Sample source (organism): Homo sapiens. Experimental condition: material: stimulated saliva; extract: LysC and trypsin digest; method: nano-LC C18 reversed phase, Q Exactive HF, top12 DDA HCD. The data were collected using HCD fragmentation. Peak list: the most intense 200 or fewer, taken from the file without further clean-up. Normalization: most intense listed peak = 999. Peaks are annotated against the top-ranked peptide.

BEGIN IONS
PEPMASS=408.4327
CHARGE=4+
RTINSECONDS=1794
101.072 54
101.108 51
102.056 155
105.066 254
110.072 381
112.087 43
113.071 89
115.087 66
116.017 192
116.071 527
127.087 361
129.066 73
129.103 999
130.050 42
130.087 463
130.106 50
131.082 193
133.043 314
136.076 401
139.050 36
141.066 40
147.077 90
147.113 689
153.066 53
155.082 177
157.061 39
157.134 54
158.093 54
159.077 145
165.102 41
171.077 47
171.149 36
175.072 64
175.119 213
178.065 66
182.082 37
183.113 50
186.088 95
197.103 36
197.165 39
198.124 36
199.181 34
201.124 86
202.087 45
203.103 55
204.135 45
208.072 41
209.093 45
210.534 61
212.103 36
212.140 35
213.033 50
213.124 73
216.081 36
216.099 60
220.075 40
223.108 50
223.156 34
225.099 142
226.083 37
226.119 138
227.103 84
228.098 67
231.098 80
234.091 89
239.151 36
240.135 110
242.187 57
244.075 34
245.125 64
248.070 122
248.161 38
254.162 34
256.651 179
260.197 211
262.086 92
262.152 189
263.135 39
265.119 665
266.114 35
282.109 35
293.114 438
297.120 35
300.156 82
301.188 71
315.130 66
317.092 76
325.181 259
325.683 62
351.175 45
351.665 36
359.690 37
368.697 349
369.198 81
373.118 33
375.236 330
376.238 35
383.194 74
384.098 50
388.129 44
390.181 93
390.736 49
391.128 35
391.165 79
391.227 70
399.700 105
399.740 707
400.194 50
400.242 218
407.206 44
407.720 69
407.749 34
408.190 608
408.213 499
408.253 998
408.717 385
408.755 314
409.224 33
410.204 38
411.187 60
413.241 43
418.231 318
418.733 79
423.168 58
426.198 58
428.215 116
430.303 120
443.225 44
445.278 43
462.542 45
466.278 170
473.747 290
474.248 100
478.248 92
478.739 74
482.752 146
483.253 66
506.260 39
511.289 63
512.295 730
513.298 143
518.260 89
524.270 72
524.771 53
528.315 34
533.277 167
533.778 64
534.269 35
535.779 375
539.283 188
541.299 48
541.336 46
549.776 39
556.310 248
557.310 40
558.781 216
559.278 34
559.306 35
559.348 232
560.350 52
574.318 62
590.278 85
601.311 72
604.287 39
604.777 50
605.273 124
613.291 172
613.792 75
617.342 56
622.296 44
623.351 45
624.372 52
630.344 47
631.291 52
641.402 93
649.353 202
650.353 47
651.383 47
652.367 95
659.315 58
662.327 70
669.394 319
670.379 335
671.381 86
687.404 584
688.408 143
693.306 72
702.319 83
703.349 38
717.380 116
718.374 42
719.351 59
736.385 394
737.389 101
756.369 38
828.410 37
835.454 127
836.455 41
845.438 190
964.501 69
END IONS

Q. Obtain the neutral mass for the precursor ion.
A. 1629.702 Da = 4 × (m/z − 1.00728).

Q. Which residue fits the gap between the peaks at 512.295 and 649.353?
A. Gap 137.058: histidine (H), residue mass 137.059.

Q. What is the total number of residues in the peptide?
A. Peptide length = 14 residues.

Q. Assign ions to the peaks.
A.
m/z 102.056: Imm-E
m/z 110.072: Imm-H
m/z 112.087: Imm-R-NH3
m/z 131.082: a2
m/z 133.043: Imm-C(cam)
m/z 141.066: b2-H2O
m/z 158.093: y1-NH3
m/z 159.077: b2
m/z 175.119: y1
m/z 228.098: b3-H2O
m/z 245.125: y2-NH3
m/z 256.651: y4++
m/z 262.152: y2
m/z 325.181: y5++
m/z 325.683: y5++ isotope
m/z 359.690: y6-H2O++
m/z 368.697: y6++
m/z 369.198: y6++ isotope
m/z 373.118: internal C[Carbamidomethyl]TE-H2O
m/z 375.236: y3
m/z 376.238: y3 isotope
m/z 388.129: b4-H2O
m/z 391.128: internal C[Carbamidomethyl]TE
m/z 418.231: y7++
m/z 418.733: y7++ isotope
m/z 462.542: y11+++
m/z 473.747: y8-H2O++
m/z 474.248: y8-H2O++ isotope
m/z 482.752: y8++
m/z 483.253: y8++ isotope
m/z 512.295: y4
m/z 513.298: y4 isotope
m/z 524.270: y9-H2O++
m/z 524.771: y9-H2O++ isotope
m/z 533.277: y9++
m/z 533.778: y9++ isotope
m/z 604.287: y10-H2O++
m/z 604.777: y10-NH3++
m/z 613.291: y10++
m/z 613.792: y10++ isotope
m/z 649.353: y5
m/z 650.353: y5 isotope
m/z 693.306: y11++
m/z 718.374: y6-H2O
m/z 736.385: y6
m/z 737.389: y6 isotope
m/z 835.454: y7
m/z 836.455: y7 isotope
m/z 964.501: y8

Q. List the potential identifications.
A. ASSC[Carbamidomethyl]C[Carbamidomethyl]TEVSHHISR
Confidence: almost certain